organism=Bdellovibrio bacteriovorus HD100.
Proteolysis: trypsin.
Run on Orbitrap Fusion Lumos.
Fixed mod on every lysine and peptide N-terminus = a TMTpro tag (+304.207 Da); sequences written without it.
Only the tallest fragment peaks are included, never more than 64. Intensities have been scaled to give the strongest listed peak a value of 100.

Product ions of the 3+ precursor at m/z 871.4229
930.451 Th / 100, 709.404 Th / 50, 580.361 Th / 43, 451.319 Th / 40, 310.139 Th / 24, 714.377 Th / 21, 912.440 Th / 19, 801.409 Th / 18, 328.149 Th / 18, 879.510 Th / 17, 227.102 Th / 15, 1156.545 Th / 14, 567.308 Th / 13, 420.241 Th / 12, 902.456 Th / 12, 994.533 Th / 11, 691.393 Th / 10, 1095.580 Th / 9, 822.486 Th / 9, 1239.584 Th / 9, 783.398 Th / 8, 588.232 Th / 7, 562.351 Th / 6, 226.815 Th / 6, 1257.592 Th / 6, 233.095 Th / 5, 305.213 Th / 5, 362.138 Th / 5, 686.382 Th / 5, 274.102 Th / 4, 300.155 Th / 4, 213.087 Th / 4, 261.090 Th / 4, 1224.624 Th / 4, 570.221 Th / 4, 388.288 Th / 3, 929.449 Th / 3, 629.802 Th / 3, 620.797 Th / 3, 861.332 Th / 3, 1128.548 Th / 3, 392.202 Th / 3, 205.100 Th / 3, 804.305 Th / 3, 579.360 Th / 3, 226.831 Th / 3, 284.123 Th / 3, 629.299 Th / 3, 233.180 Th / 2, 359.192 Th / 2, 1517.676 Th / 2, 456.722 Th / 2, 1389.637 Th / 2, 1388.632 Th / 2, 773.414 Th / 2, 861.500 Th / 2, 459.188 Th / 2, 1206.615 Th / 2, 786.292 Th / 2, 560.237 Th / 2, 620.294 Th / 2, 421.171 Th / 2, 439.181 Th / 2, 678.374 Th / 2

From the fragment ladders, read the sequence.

Precursor m/z = 871.4229, charge = 3+, neutral mass = 2611.247 Da.

y series, C-terminal end first, starting from the mass of water plus a proton (19.018):
y1 451.319: +432.301 = K(+304.21)
y2 580.361: +129.042 = E
y3 709.404: +129.043 = E
y4 822.486: +113.082 = L/I
y5 879.510: +57.024 = G
y6 994.533: +115.023 = D
y7 1095.580: +101.047 = T
y8 1224.624: +129.044 = E
Gap between the last y ion and the whole peptide (MH+): 1387.63 = a stretch of undetermined residues

Here is the b series, read from the N-terminus and starting from a proton (1.007):
b1 420.241: +419.234 = D with the terminal +304.21
b2 567.308: +147.067 = F
b3 714.377: +147.069 = F
b4 801.409: +87.032 = S
b5 930.451: +129.042 = E
b7 1156.545: +226.094 = a gap that may be E + P (this step gives no order)
b8 1257.592: +101.047 = T
b9 1388.632: +131.040 = M
b10 1517.676: +129.044 = E

What the steps support is DFFSE[226.094]TMETDGLEEK; they leave the rest open. Leu and Ile weigh the same, so both are written L.

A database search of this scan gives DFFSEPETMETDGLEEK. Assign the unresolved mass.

- PE: calculated 226.095, observed 226.094
Whole peptide: calculated 2611.250 Da, measured 2611.247.

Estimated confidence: secure, 99%
Identified fragments: int. TM-28 (205.100), int. EP (227.102), int. TM (233.095), int. ME (261.090), int. TDG (274.102), int. GLE (300.155), whole tag (305.213), int. PET-18 (310.139), int. PET (328.149), int. ETM (362.138), b1 (420.241), y1 (451.319), int. PETM (459.188), y2-18 (562.351), b2 (567.308), y2 (580.361), int. PETME (588.232), a3 (686.382), y3-18 (691.393), y3 (709.404), b3 (714.377), a4 (773.414), b4-18 (783.398), b4 (801.409), y4 (822.486), y5-18 (861.500), y5 (879.510), a5 (902.456), b5-18 (912.440), b5 (930.451), y6 (994.533), y7 (1095.580), a7 (1128.548), b7 (1156.545), y8-18 (1206.615), y8 (1224.624), b8-18 (1239.584), b8 (1257.592), b9 (1388.632), b9 iso1 (1389.637), b10 (1517.676)